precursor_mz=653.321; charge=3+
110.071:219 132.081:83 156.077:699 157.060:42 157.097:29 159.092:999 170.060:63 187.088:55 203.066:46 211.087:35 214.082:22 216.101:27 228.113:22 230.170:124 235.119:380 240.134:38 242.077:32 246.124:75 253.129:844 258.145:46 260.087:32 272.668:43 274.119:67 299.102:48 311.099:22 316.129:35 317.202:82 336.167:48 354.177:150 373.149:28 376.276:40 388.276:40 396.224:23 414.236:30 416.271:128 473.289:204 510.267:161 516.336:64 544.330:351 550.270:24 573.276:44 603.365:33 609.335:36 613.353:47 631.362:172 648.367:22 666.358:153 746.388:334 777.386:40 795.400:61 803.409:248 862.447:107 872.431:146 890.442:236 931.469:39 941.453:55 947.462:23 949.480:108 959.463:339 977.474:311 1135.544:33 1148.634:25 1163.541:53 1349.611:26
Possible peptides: {"[TMT6plex]-SVGASDGSSWEGVGVTPH": "99%"}
PTMs: a TMT 6/10/11-plex tag on the N-terminus
Monoisotopic mass: 1956.9380 Da
Explained intensity: 89%
Species: Homo sapiens
Residues whose order the peaks leave open: G14-V15
Peak labels:
* 156.077 = y1
* 253.129 = y2
* 354.177 = y3
* 510.267 = y5
* 609.335 = y6
* 666.358 = y7
* 795.400 = y8
* 317.202 = b1
* 416.271 = b2
* 473.289 = b3
* 544.330 = b4
* 631.362 = b5
* 746.388 = b6
* 803.409 = b7
* 890.442 = b8
* 977.474 = b9
* 1349.611 = b12
* 235.119 = y2-H2O
* 336.167 = y3-H2O
* 777.386 = y8-H2O
* 613.353 = b5-H2O
* 872.431 = b8-H2O
* 959.463 = b9-H2O
* 388.276 = a2
* 516.336 = a4
* 603.365 = a5
* 862.447 = a8
* 949.480 = a9
* 157.097 = int. VG
* 203.066 = int. SD
* 240.134 = int. GVT-H2O
* 242.077 = int. SDG-H2O
* 246.124 = int. SW-CO
* 258.145 = int. GVT
* 260.087 = int. SDG
* 274.119 = int. SW
* 316.129 = int. WE
* 373.149 = int. WEG
* 110.071 = imm. H
* 159.092 = imm. W
* 230.170 = cleaved tag

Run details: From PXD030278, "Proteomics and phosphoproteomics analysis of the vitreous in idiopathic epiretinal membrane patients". The biological source of the sample is Homo sapiens. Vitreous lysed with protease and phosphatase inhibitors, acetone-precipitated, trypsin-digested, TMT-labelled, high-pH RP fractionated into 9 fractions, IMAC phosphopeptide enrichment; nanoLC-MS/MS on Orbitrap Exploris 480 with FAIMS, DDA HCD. Experimental condition: material: vitreous humor. Protein cleavage by trypsin. Acquisition details: instrument Orbitrap Exploris 480, fragmentation HCD.